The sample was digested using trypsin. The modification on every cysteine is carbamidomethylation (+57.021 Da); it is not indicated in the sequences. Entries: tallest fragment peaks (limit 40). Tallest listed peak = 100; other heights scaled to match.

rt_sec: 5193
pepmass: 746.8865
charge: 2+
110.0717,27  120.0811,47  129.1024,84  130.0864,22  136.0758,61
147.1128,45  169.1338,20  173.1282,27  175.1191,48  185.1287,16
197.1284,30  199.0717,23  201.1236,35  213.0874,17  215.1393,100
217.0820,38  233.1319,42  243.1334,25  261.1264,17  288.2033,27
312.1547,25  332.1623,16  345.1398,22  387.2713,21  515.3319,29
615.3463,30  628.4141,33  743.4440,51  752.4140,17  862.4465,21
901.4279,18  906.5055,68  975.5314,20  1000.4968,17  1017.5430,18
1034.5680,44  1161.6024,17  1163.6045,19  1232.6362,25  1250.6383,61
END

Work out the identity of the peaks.
a2 (215.1393), y7 (906.5055), immonium Y (136.0758), y10 (1250.6383), y6 (743.4440), y1 (175.1191), y8 (1034.5680), int(SE) (217.0820), int(IS) (201.1236), y5 (628.4141), y4 (515.3319), int(IS-CO) (173.1282), y2 (288.2033), y10-H2O (1232.6362), b3-H2O (312.1547), b2 (243.1334), int(SE-H2O) (199.0717), int(SEQ) (345.1398), y3 (387.2713), y9 (1163.6045), y8-NH3 (1017.5430)

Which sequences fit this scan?
EISEQYDLQVLR - 0.99

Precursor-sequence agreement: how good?
We calculate m/z 746.8857, so the error is +1.0 ppm.

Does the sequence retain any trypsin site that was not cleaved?
There are none.

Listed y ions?
y1, y2, y3, y4, y5, y6, y7, y8, y9 and y10.

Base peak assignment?
The peak at m/z 215.1393 is assigned to a2, which represents the first 2 residues (EI), charge 1+, minus CO.